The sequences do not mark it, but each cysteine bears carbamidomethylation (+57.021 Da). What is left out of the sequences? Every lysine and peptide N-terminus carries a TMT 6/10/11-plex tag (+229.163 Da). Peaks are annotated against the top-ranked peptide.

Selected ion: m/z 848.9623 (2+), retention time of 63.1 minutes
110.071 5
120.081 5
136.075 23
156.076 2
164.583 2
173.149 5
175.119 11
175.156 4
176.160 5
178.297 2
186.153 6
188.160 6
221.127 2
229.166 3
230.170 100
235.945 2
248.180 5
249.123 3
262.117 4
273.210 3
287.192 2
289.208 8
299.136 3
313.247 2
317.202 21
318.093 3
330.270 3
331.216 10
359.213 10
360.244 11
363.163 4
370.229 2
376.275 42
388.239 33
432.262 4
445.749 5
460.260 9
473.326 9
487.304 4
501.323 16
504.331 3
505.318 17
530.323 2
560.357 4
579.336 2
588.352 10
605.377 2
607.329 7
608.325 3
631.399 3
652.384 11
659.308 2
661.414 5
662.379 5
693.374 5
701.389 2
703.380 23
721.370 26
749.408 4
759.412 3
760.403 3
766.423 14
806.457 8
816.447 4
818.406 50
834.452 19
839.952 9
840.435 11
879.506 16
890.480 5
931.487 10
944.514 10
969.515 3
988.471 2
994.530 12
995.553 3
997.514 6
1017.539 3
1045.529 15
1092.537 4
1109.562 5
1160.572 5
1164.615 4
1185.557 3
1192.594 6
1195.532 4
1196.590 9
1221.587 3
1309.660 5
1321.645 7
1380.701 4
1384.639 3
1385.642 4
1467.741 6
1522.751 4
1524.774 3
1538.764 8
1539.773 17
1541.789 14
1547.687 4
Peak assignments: 376.28 y1 +K, 505.32 y2 +E, 652.38 y3 +F, 766.42 y4 +N, 879.51 y5 +I, 994.53 y6 +D, 1109.56 y7 +D, 1196.59 y8 +S, 1309.66 y9 +L, 1380.70 y10 +A, 317.20 b1 +S, 388.24 b2 +A, 501.32 b3 +L, 588.35 b4 +S, 703.38 b5 +D, 818.41 b6 +D, 931.49 b7 +I, 1045.53 b8 +N, 1192.59 b9 +F, 1321.65 b10 +E, 487.30 y2-H2O, 749.41 y4-NH3, 1092.54 y7-NH3, 370.23 b2-H2O, 289.21 a1, 360.24 a2, 473.33 a3, 560.36 a4, 1017.54 a8, 839.95 prec-H2O²⁺, 840.44 prec-NH3²⁺, 262.12 internal NF, 318.09 internal SDD, 120.08 F immonium, 230.17 whole tag
Best match: SALSDDINFEK, probability 99%
Mods: only the fixed ones
Formula: C69[13C]8H123N15[15N]2O25
Mass error: +0.9 ppm
Explained intensity: 59%
Bonds covered: 10 of 10
Protein match: Serum response factor-binding protein 1 (Srfbp1, Q9CZ91)
Location: 86-96
Observed mass: 1695.910 Da
Probable co-eluting peptide: ETFNLYYYESDNDKER/3 at m/z 848.75, with 175.12 y1, 460.26 b2, 607.33 b3, 661.41 y3, 721.37 b4, 834.45 b5, 890.48 y5, 997.51 b6, 1160.57 b7, 1221.59 y8, 1384.64 y9

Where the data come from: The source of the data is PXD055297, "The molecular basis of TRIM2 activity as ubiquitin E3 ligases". The study covers Homo sapiens and Mus musculus. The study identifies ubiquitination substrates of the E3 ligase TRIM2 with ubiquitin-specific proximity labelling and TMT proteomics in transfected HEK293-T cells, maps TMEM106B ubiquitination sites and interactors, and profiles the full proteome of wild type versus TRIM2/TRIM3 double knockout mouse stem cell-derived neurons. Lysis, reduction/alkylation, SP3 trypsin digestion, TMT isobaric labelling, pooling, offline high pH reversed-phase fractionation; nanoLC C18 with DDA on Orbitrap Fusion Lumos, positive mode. The proteins had been digested by trypsin. Method used for fragmentation: HCD.